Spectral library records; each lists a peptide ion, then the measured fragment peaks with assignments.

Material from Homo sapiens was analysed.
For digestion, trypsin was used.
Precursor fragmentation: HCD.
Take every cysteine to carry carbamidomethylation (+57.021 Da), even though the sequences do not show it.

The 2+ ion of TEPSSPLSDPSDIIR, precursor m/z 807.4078
103.022 18
115.022 26
120.081 20
134.994 77
136.076 25
157.097 30 int(PS-CO)
159.426 17
160.043 32
167.082 30 int(PS-H2O)
169.133 19
175.119 33 y1
176.020 17
178.054 66
185.093 107 int(PS)
203.103 125 a2
205.036 23
210.026 91
216.185 16
231.098 176 b2
240.098 20
254.114 238 int(PSS-H2O)
272.124 125 int(PSS)
280.166 18
298.386 17
357.365 18
396.292 22
401.287 28 y3
413.203 23 int(PLSD)
444.405 18
451.380 17
455.635 17
466.195 18
482.260 22 int(PSSPL)
484.204 78 b5-H2O
502.215 75 b5
549.274 23
556.802 256 y10^2+
591.313 139 y11-H2O^2+
600.318 117 y11^2+
617.454 20
673.580 76
683.354 78 y13-H2O^2+
684.320 103
686.088 17
690.659 24
692.361 999 y13^2+
700.372 20
700.401 412 y6
712.106 20
749.477 19
782.891 23
800.043 17
815.427 84 y7
822.046 39
902.461 201 y8
908.467 18
1015.539 69 y9
1112.596 633 y10
1199.626 78 y11
1286.656 78 y12
1383.720 127 y13
1428.895 22
1448.297 19
1613.998 19
Reliability: confident, 99%

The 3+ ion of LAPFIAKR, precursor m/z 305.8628
103.054 19
110.071 67
120.080 999 imm. F
129.102 78
133.127 29
137.116 25
141.101 78 int(AP-CO)
147.112 17
157.133 325 a2
169.096 33 int(AP)
175.118 222 y1
181.138 34
185.127 226 b2
185.165 66
195.112 22
217.132 388 int(PF-CO)
223.153 24
233.163 215 int(FI-CO)
237.084 16
244.491 17 y6^3+
244.822 17
245.128 205 int(PF)
251.149 34
257.948 17
261.159 27 int(FI)
264.168 65 b3-H2O
264.218 17
303.209 25 y2
317.704 93 y5^2+
320.704 116
325.727 86
329.215 82
329.715 770
330.180 17
357.223 69 y3-NH3
358.210 21 int(PFI)
366.230 516 y6^2+
374.250 267 y3
377.243 26
386.257 119
395.263 147
401.748 66 y7^2+
470.306 22 y4-NH3
474.301 19
487.332 545 y4
498.332 21
509.951 19
543.349 24
578.500 18
634.400 519 y5
765.128 19
Reliability: confident, 99%

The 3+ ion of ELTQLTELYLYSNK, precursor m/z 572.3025
119.049 62
120.081 657
129.066 42
129.102 277 y1-H2O
130.065 165
130.086 94 y1-NH3
136.066 67
136.076 999 imm. Y
136.085 54
147.113 209 y1
159.092 68
175.089 69
175.120 73
187.107 83
197.128 220
199.181 86
201.123 76
203.085 91
213.087 42
215.139 165 a2
216.098 57
219.149 329
225.123 75 b2-H2O
226.119 80
227.174 47
230.114 153 int(TQ)
247.143 249
249.160 268 int(LY-CO)
261.156 155 y2
263.102 39
277.154 167 int(LY)
294.181 67
318.181 196
325.187 43
326.173 66 b3-H2O
327.247 47
348.187 330 y3
350.158 44
405.216 64
423.224 49
426.229 63
436.217 57
439.254 57
454.230 185 b4-H2O
511.252 603 y4
532.290 56
533.271 49
534.256 87
551.277 173
566.921 69
567.242 273
567.590 311
624.337 528 y5
650.352 92
664.371 310
779.393 55
787.394 453 y6
797.406 175 b7-H2O
798.396 63 b7-NH3
879.452 83
900.487 80 y7
928.504 59 b8
1029.514 54 y8
1042.380 53
Reliability: confident, 99%